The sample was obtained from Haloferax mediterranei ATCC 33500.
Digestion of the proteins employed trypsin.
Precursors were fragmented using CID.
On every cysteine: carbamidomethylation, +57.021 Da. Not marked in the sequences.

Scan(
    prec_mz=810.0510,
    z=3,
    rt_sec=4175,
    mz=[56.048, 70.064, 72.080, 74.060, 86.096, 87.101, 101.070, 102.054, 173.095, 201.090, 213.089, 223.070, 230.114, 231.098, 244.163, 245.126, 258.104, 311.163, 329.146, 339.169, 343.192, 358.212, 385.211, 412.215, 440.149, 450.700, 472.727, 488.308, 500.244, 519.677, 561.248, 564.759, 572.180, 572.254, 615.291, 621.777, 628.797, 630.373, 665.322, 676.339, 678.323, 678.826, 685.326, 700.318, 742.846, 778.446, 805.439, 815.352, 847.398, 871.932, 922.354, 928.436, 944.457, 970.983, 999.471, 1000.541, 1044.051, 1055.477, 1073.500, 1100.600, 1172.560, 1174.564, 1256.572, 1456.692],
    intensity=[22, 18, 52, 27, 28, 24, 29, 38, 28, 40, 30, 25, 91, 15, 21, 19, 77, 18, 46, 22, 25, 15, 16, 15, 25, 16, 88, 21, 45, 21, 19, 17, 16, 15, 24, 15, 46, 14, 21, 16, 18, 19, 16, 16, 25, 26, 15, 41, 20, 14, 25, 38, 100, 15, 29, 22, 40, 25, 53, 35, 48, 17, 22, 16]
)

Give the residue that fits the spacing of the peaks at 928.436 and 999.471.
The gap amounts to 71.035; the matching residue is alanine (A) at residue mass 71.037.

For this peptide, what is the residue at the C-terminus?
It is lysine (K).

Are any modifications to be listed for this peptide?
None to report.

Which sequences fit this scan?
1) AREEVDDIAEQVEPDDEDLLK (0.99)

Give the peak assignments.
70.064 is Imm-P | 72.080 is Imm-V | 74.060 is y1^2 | 86.096 is Imm-L/I | 101.070 is Imm-Q | 102.054 is Imm-E | 329.146 is int AEQ | 472.727 is y8^2 | 488.308 is y4 | 500.244 is b9^2 | 564.759 is b10^2 | 572.180 is int PDDED | 628.797 is b11^2 | 678.323 is b12^2 | 678.826 is b12^2 M+1 | 700.318 is b6 | 742.846 is b13^2 | 815.352 is b7 | 847.398 is y7 | 928.436 is b8 | 944.457 is y8 | 999.471 is b9 | 1055.477 is y9-18 | 1073.500 is y9 | 1172.560 is y10 | 1256.572 is b11

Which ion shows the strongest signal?
The peak at m/z 944.457 is assigned to y8, which represents the last 8 residues (PDDEDLLK), charge 1+.

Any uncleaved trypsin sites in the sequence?
Count: 1. Location: after R2.

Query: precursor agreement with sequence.
Error in ppm: +0.9 (calculated m/z 810.0502).

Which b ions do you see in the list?
b6, b7, b8, b9, b10, b11, b12 and b13.